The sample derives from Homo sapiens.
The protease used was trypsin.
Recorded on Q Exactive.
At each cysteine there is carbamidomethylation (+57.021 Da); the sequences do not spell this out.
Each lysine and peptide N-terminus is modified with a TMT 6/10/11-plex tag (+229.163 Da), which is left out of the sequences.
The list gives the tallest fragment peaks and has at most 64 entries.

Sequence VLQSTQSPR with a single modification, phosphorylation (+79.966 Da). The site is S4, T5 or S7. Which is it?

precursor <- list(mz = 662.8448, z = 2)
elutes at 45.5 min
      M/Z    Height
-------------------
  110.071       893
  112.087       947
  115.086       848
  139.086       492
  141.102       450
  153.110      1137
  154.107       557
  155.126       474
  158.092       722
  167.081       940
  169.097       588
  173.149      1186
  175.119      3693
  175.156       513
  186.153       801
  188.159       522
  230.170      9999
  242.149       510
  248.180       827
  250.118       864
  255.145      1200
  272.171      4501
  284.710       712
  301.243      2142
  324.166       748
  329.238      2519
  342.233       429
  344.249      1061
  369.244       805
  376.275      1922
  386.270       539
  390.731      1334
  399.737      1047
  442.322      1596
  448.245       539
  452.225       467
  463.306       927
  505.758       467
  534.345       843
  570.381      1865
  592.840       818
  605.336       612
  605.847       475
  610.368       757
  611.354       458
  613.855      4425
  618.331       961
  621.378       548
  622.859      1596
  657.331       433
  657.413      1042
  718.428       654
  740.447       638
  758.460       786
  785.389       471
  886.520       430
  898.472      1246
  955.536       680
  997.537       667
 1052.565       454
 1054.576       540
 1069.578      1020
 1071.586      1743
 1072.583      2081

Take b5 at 758.460 and b6 at 886.520: this evidence fits S7 and not T5. Looking at b4 at 657.413, b5 at 758.460 and b6 at 886.520, the match is with S7, not with S4. The residue carrying it is S7: VLQSTQS[+79.9663]PR.

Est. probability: 99%
Fragment assignments: 112.087 is R-NH3 immonium, 158.092 is y1-NH3, 175.119 is y1, 230.170 is tag ion, 255.145 is y2-NH3, 272.171 is y2, 301.243 is a1, 329.238 is b1, 442.322 is b2, 570.381 is b3, 613.855 is p-H3PO4^2+, 657.331 is y6-H3PO4, 657.413 is b4, 740.447 is b5-H2O, 758.460 is b5, 785.389 is y7-H3PO4, 886.520 is b6, 898.472 is y8-H3PO4, 955.536 is b7-H3PO4